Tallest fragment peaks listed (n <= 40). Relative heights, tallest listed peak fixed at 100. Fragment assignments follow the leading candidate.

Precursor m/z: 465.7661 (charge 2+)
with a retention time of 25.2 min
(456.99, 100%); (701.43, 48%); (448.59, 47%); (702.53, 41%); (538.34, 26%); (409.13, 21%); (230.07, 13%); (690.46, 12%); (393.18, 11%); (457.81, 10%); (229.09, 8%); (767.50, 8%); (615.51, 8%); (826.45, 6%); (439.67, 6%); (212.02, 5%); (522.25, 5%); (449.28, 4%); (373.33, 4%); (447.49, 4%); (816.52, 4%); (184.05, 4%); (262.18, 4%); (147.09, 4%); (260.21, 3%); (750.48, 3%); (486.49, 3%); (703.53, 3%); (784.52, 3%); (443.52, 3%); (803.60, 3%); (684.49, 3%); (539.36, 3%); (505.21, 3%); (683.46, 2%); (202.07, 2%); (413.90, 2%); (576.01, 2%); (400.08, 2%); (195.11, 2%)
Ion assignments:
147.09,y1
260.21,y2
373.33,y3
486.49,y4
615.51,y5
702.53,y6
816.52,y7
409.13,y7 2+
229.09,b2
784.52,b7
684.49,y6-H2O
212.02,b2-NH3
767.50,b7-NH3
456.99,precursor-H2O 2+
703.53,y6 13C
Putative peptide: NNSEILIK, 0.99
Modifications: none
Formula: C40H71N11O14
Calculated monoisotopic mass: 929.5182 Da
Mass error: -0.6 ppm
Matched intensity: 49%
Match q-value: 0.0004
Measured neutral mass: 929.518 Da
Residues the ladder does not order: none

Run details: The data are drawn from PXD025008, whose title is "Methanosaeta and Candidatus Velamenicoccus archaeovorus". Experimental condition: run type: fraction series; organism: Methanosaeta and Candidatus Velamenicoccus archaeovorus (enrichment culture); material: cells; medium: methanogenic medium with limonene as carbon source; extract: 10 000 S pellet (10kS cells); fraction: gel slice 04. Protein cleavage by trypsin. Measured on LTQ Orbitrap Velos (CID). MS2 resolution: low (0.5 m/z tolerance).